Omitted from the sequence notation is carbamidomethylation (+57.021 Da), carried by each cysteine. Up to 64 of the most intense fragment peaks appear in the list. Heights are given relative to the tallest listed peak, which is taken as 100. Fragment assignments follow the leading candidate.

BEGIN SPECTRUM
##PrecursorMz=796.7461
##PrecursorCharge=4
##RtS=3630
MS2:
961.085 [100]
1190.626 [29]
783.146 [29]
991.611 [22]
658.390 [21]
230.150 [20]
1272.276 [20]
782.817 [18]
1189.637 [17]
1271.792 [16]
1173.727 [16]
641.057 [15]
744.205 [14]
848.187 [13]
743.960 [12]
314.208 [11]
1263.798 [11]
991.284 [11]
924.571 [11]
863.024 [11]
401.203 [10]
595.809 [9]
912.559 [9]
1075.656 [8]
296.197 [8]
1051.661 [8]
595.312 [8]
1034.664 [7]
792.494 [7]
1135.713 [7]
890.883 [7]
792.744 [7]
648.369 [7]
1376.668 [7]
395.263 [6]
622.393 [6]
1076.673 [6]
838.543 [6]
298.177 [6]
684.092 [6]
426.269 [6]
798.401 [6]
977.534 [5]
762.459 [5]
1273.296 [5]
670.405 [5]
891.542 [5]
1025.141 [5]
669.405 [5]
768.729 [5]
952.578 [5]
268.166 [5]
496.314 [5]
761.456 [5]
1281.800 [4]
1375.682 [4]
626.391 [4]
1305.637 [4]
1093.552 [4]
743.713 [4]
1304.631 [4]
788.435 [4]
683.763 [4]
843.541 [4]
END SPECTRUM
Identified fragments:
y6+ 658.390
y12+ 1281.800
y16++ 863.024
y17++ +V 912.559
y18++ +P 961.085
y18+++ 641.057
y19++ +K 1025.141
y19+++ 683.763
y20++ +T 1075.656
y22++ +PV 1173.727
y22+++ 782.817
y24++ +PV 1271.792
y24+++ 848.187
y25+++ +K 890.883
y26+++ +T 924.571
y28+++ +TV 991.284
y28++++ 743.713
b3+ +LVT 314.208
b8+ 838.543
b10+ +PV 1034.664
b11+ +T 1135.713
b12+ +K 1263.798
y18-NH3++ 952.578
b3-H2O+ 296.197
b4-H2O+ 395.263
b5-H2O+ 496.314
b19-H2O++ 991.611
p-NH3++++ 792.494
internal TK 230.150
internal PVT 298.177
internal VTKP 426.269
internal PVPVTK 622.393
y19+++ isotope 684.092
y28++++ isotope 743.960
y28++++ 2nd isotope 744.205
y22+++ isotope 783.146
p-NH3++++ isotope 792.744
Possible identities:
  LVTVTKPVPVTKPVTVSRPIVVSKPVTVSR: highly likely, 90%
Theoretical neutral mass: 3182.9482 Da
Share of listed intensity explained: 70%
Backbone bonds with an ion: 13 of 29
Protein match: Zinc finger protein 512B (ZNF512B, Q96KM6)
Taxon: Homo sapiens
Neutral mass: 3182.955 Da
Residues the ladder does not order: L1-V2, P7-V8, P9-V10, T15-R18, P19-K24, P25-R30

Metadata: The sample under study is from Homo sapiens. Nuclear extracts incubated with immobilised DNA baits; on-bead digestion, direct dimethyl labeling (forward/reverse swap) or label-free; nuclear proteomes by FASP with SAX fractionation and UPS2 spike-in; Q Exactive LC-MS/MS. Experimental condition: treatment: SP1 motif DNA; method: label-free; digestion: trypsin and LysC. Protein digestion was performed with trypsin. Precursor fragmentation: HCD.